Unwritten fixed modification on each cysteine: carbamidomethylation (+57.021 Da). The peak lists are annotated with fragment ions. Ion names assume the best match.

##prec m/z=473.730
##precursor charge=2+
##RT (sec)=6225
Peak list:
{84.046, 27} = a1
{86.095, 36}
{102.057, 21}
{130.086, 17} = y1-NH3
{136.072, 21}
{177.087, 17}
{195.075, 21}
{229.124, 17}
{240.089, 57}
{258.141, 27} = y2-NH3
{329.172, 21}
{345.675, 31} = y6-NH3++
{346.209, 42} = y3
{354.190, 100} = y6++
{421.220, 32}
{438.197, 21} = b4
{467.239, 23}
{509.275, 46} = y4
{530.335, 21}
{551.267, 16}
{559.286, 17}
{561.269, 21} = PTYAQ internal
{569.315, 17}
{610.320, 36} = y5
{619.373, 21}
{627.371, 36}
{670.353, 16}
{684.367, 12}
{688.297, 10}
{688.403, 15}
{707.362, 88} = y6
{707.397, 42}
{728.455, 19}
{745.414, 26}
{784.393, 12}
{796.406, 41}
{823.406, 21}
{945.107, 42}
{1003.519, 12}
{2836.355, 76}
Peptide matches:
#1 (-17.03)-QQPTYAQK - confident
Mods: cyclisation to pyroglutamate on the N-terminus; Formula: C42H63N11O14; Monoisotopic mass: 945.4556 Da; Matched intensity: 38%; Cleavages seen: 4 of 7; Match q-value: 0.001; Protein match: GTPase Obg (obg, O25074); Location: 133-140; Taxon: Helicobacter pylori; Measured neutral mass: 945.445 Da; Order not shown by the fragments: Q1-Q2, A6-K8

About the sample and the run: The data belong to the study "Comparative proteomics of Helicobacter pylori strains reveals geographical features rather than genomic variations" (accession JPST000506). Protein cleavage by trypsin.